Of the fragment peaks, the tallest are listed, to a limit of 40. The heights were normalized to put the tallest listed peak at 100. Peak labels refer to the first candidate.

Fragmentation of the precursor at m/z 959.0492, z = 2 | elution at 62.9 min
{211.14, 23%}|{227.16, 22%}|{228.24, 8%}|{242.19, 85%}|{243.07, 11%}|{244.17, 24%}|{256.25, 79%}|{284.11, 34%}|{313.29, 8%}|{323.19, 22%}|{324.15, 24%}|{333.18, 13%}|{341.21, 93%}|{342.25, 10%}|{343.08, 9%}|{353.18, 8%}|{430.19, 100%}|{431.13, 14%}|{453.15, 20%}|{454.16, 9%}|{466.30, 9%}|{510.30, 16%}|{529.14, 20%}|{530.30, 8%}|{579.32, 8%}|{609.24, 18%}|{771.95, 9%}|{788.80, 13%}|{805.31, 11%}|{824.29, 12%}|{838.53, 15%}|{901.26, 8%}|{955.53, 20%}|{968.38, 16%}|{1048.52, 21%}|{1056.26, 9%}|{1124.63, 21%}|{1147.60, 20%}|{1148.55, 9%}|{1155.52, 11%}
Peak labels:
430.19,y3
341.21,b3
242.19,b2
324.15,b3-NH3
323.19,b3-H2O
1124.63,y9
529.14,y4
968.38,y7
838.53,y14++
431.13,y3 isotope
333.18,y2
788.80,y13++
805.31,y6
313.29,a3
530.30,y4 isotope
Candidate peptides:
1. LKVPIIEGVYEFVPWK (0.99)
PTMs: none
Elemental formula: C96H145N19O22
Monoisotopic mass: 1916.0812 Da
Matched intensity: 52%
Protein match: SPbeta prophage-derived uncharacterized protein YopA (yopA, O31937)
Position in protein: 419-434
Measured neutral mass: 1916.084 Da
Stretches of unproven order: L1-K2, P4-E7, G8-V9, E11-F12, W15-K16

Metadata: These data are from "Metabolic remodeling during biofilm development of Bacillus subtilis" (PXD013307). Species: Bacillus subtilis subsp. subtilis NCIB 3610 = ATCC 6051 = DSM 10. Recorded for this sample: strain: NCIB 3610; material: pellicle biofilm cells; time: 32 h. Protease used: trypsin. How were the ions fragmented? By HCD. Fragments were measured at unit resolution, so match them within 0.5 m/z.